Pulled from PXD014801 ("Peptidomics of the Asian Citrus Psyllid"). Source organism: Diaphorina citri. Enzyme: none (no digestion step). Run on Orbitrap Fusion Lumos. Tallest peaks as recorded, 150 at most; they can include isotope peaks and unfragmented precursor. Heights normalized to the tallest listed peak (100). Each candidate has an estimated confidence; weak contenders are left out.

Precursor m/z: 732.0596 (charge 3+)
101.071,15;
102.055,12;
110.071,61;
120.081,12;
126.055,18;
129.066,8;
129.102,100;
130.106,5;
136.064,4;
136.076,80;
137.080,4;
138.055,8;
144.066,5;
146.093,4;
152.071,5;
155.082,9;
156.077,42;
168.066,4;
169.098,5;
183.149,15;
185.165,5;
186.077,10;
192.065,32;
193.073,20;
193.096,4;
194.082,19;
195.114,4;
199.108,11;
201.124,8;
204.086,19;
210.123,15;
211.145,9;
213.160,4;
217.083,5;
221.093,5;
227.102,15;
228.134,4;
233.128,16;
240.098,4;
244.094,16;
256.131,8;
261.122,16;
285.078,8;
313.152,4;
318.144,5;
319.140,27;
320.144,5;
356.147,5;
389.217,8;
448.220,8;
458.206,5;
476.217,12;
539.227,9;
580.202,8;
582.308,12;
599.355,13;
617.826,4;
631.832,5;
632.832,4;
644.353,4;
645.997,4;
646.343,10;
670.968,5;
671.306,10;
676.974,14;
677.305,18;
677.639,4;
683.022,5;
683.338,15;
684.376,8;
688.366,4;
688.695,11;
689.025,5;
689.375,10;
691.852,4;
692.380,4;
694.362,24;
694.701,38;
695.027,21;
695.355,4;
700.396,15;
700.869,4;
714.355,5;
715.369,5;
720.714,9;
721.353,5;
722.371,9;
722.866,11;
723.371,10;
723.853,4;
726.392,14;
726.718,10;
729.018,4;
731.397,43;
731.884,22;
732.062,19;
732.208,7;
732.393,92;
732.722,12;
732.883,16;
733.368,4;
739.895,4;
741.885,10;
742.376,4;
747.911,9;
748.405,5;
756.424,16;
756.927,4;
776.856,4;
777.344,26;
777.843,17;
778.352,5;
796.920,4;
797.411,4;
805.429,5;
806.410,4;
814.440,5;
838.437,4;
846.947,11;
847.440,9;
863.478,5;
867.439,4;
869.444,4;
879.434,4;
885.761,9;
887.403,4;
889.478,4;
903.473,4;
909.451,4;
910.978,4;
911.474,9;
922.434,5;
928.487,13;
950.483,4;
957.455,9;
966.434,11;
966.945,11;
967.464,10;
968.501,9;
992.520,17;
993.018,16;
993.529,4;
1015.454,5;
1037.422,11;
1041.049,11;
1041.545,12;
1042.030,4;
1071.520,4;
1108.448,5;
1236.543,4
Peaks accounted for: {"146.093": "y1", "261.122": "y2", "389.217": "y3", "195.114": "y3²⁺", "599.355": "y5", "700.396": "y6", "756.424": "y13²⁺", "863.478": "y15²⁺", "992.520": "y17²⁺", "1041.049": "y18²⁺", "211.145": "b2", "683.338": "b6", "846.947": "b15²⁺", "903.473": "b16²⁺", "129.066": "y1-NH3", "244.094": "y2-NH3", "747.911": "y13-NH3²⁺", "805.429": "y14-NH3²⁺", "838.437": "b15-NH3²⁺", "183.149": "a2", "726.392": "precursor-NH3³⁺", "732.062": "precursor³⁺", "101.071": "immonium Q", "102.055": "immonium E", "756.927": "y13²⁺ isotope", "993.018": "y17²⁺ isotope", "1041.545": "y18²⁺ isotope"}
Peptide call: LPEEVDWRNKGAVTPIKDQ-[-0.9840]
P(correct): 99%
Modified residues: amidation on the C-terminus
Precursor mass error: +1.3 ppm
Share of listed intensity explained: 17%
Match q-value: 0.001
Measured neutral mass: 2193.157 Da